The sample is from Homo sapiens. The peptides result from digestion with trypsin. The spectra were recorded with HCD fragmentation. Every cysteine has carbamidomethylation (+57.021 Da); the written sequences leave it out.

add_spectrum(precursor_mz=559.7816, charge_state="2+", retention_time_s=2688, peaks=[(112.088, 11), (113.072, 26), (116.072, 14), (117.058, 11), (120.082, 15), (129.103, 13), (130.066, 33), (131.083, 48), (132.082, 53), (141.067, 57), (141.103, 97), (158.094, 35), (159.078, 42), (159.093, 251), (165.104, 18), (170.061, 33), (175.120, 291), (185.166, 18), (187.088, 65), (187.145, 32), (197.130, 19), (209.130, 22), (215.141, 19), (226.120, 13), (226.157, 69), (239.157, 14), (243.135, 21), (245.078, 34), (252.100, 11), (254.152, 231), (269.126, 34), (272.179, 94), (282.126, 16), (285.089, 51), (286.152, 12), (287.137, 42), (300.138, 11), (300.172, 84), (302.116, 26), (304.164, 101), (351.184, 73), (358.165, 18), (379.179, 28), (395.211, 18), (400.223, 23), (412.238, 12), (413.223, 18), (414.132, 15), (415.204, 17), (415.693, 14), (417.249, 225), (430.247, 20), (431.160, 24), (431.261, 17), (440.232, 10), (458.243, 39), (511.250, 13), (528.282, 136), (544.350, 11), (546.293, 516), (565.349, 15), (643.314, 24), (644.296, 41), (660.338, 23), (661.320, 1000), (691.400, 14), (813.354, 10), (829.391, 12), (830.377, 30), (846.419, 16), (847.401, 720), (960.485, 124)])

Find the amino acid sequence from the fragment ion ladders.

The precursor at m/z 559.7816, charge 2+, has a neutral mass of 1117.549 Da.

y ladder, read from the C-terminal end, beginning with water plus a proton (19.018):
y1 175.120: +156.102 = R
y2 304.164: +129.044 = E
y3 417.249: +113.085 = L/I
y4 546.293: +129.044 = E
y5 661.320: +115.027 = perhaps D
y6 847.401: +186.081 = W
y7 960.485: +113.084 = L/I
Remainder from the last y ion to MH+: 158.07 = tentatively A + S, or G + T, order unknown

b series, read from the N-terminus, starting from a proton (1.007):
b2 159.078: +158.071 = tentatively A + S, or G + T, order unknown
b4 458.243: +299.165 = tentatively L/I + W, order unknown

Sequence with mass gaps: <gap 158.071>LW<gap 115.027>ELER. L is written for L/I.

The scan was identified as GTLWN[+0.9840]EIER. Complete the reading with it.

Gap 158.071 -> GT (158.069)
Gap 115.027 -> N[+0.9840] (115.027)
Its calculated mass is 1117.540 Da, and the precursor gives 1117.549.

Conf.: very strong, 99%
Marked peaks:
* 112.09 = R-NH3 immonium
* 131.08 = a2
* 141.07 = b2-H2O
* 158.09 = y1-NH3
* 159.08 = b2
* 159.09 = W immonium
* 175.12 = y1
* 187.15 = internal TL-CO
* 197.13 = internal TL-H2O
* 215.14 = internal TL
* 243.14 = internal EI
* 245.08 = internal N[+0.9840]E
* 254.15 = b3-H2O
* 272.18 = internal LW-CO
* 286.15 = y2-H2O
* 287.14 = y2-NH3
* 300.17 = internal LW
* 302.12 = internal WN[+0.9840]
* 304.16 = y2
* 358.17 = internal N[+0.9840]EI
* 400.22 = y3-NH3
* 415.20 = internal LWN[+0.9840]
* 415.69 = y6-NH3++
* 417.25 = y3
* 430.25 = a4
* 431.16 = internal WN[+0.9840]E
* 440.23 = b4-H2O
* 458.24 = b4
* 528.28 = y4-H2O
* 546.29 = y4
* 643.31 = y5-H2O
* 644.30 = y5-NH3
* 661.32 = y5
* 829.39 = y6-H2O
* 830.38 = y6-NH3
* 847.40 = y6
* 960.49 = y7